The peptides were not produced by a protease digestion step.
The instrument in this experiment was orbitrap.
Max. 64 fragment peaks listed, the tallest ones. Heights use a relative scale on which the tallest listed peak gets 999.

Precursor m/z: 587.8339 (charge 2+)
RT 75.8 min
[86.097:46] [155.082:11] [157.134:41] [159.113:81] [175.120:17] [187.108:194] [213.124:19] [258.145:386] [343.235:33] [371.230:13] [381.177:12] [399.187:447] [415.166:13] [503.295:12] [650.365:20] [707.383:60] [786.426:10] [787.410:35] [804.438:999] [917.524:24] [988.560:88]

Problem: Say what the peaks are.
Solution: y1 +R 175.120 | y4 +TIN 503.295 | y5 +F 650.365 | y6 +G 707.383 | y7 +P 804.438 | y8 +I 917.524 | y9 +A 988.560 | b2 +SV 187.108 | b3 +A 258.145 | b4 +I 371.230 | y7-H2O 786.426 | y7-NH3 787.410 | a2 159.113 | a4 343.235 | PG internal 155.082 | Imm-L/I 86.097

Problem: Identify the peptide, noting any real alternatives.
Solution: SVAIPGFTINR
Confidence in the match: 99%
Competing matches: none in contention

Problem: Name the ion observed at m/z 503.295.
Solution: The ion at m/z 503.295 is y4, corresponding to the last 4 residues (TINR), charge 1+.